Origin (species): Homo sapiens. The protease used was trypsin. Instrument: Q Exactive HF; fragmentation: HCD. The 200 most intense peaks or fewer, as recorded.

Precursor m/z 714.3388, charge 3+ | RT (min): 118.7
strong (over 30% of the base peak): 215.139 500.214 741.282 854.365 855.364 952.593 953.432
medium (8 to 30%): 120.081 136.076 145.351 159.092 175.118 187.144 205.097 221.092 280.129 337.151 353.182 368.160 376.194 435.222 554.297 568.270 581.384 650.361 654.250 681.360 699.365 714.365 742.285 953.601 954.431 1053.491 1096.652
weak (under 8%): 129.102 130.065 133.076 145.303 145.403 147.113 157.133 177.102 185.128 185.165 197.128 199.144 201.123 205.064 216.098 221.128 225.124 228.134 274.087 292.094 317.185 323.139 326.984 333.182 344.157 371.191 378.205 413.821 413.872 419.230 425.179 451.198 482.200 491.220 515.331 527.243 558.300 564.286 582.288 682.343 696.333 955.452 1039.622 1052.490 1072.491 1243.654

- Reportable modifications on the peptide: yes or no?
  Modified: yes (dioxidation on M15).

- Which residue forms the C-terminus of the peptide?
  Residue: arginine (R).

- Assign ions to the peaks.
  175.118 y1, 376.194 y3, 491.220 y4, 654.250 y5, 741.282 y6, 854.365 y7, 953.432 y8, 371.191 b3, 699.365 b6, 225.124 b2-H2O, 353.182 b3-H2O, 568.270 b5-H2O, 681.360 b6-H2O, 682.343 b6-NH3, 215.139 a2, 199.144 int. VV, 201.123 int. IS, 216.098 int. QS, 344.157 int. QSQ, 742.285 y6 isotope, 855.364 y7 isotope, 954.431 y8 isotope

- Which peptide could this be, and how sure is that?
  ELQSQISDTSVVLSM(+31.99)DNSR
Posterior probability: 90%

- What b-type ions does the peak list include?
  b3 and b6.